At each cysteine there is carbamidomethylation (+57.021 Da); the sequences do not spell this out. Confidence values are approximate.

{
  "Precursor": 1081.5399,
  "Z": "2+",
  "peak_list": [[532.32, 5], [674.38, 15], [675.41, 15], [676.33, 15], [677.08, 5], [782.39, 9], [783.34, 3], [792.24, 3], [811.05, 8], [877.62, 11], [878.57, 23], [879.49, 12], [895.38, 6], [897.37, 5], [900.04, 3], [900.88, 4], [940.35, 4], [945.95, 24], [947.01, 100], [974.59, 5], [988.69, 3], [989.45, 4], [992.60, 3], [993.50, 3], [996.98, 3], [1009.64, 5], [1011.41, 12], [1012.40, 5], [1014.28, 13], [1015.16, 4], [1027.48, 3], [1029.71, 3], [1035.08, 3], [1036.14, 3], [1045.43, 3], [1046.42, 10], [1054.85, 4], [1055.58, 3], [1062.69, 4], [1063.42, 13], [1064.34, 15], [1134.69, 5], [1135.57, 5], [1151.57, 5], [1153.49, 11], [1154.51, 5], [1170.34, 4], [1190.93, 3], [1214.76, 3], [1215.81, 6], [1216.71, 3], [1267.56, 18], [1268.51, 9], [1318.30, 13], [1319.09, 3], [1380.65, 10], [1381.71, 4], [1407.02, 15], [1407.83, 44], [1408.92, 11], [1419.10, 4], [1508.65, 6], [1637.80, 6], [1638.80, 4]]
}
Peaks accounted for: y4 (532.32), y7 +DSY (897.37), y8 +N (1011.41), y10 +AA (1153.49), y11 +N (1267.56), y13 +QL (1508.65), y14 +E (1637.80), b8 (895.38), b9 +N (1009.64), b11 +AA (1151.57), b8-18 (877.62), b8-17 (878.57), b9-17 (992.60), b10-18 (1062.69), b11-17 (1134.69), y6 or b7 (782.39), y12 or b13 (1380.65), b8-17 isotope (879.49), y8 isotope (1012.40), y10 isotope (1154.51), y11 isotope (1268.51), y14 isotope (1638.80)
First choice: VALLQEQLNAANDSYLEDR - 99%
Mods: none | Elemental formula: C92H148N26O34 | Share of listed intensity explained: 30% | Bond coverage: 7 of 18 | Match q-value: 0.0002 | From protein: NUA/TPR/MLP1-2-like domain-containing protein (CHLRE_11g468356v5, A0A2K3D847) | Taxon: Chlamydomonas reinhardtii

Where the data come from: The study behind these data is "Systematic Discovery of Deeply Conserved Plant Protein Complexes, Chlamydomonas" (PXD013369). Source organism: Chlamydomonas reinhardtii. Sample conditions: run type: fraction series; strain: UTEX 2337 (cell wall-less); material: whole cells; extract: nuclear extract (CelLytic PN kit); method: size exclusion fractionation (BioSep-SEC-s4000), Orbitrap Fusion; fraction: 14. Protein digestion was performed with trypsin. The fragment scans are low resolution (about ±0.5 m/z).